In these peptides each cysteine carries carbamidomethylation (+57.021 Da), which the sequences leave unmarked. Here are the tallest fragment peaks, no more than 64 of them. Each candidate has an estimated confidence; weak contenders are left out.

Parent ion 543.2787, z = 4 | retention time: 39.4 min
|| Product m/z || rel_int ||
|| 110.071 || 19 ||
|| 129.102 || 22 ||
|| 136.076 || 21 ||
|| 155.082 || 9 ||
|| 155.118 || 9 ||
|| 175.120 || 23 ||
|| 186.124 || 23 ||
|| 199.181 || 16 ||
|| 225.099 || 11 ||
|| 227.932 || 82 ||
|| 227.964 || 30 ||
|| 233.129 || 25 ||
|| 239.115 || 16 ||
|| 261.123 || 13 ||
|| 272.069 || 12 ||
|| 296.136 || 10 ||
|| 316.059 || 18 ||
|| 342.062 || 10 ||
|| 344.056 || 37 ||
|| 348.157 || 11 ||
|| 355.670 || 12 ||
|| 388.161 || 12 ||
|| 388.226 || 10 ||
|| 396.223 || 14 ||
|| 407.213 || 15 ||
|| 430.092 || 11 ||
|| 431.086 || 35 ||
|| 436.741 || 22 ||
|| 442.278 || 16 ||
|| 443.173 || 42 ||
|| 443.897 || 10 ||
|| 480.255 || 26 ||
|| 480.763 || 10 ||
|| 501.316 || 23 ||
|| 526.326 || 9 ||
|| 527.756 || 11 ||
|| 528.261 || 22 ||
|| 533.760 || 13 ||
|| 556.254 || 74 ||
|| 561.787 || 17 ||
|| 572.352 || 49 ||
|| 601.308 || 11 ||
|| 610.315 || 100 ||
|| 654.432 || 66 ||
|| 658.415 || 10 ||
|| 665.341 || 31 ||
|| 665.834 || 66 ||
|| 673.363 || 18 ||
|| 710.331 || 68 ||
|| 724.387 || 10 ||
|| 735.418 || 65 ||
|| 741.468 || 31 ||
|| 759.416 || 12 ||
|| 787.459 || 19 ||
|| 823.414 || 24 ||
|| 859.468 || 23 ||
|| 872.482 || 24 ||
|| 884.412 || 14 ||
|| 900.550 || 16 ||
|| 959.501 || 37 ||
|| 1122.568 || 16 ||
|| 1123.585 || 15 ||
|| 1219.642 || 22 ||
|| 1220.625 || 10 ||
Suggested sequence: THGM[Oxidation]LPGLQPYSHYALNVR - 0.99
Mods: oxidation on M4
Calculated mass: 2169.0789 Da
Share of listed intensity explained: 62%
Cleavages seen: 15 of 18
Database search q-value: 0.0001
Source protein: Neuronal cell adhesion molecule (Nrcam, Q810U4)
Residues: 905-923
Protein's organism: Mus musculus
Fragment annotation: 610.32 y10^2; 556.25 b5; 710.33 b7; 665.83 y11-17^2; 735.42 y6; 572.35 y5; 443.17 b4; 959.50 y8; 665.34 y11-18^2; 480.26 y8^2; 233.13 PY-28 internal; 823.41 b8; 872.48 y7; 501.32 y4; 175.12 y1; 1219.64 y10; 436.74 y7^2; 528.26 a5; 136.08 imm. Y; 110.07 imm. H; 561.79 y9^2; 1122.57 y9; 239.12 b2; 407.21 y10^3; 396.22 PGLQ internal; 261.12 PY internal; 388.16 YSH internal; 759.42 b8-64; 355.67 b7^2; 225.10 SH internal; 348.16 PYS internal; 601.31 y10-18^2; 296.14 b3; 388.23 y3; 155.08 PG internal

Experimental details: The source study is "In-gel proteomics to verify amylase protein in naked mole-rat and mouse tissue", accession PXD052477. Organisms in this study: Mus musculus and Heterocephalus glaber. Sample details: extract: in-gel tryptic digest. The sample was digested using trypsin. Setup: Orbitrap Exploris 480, HCD.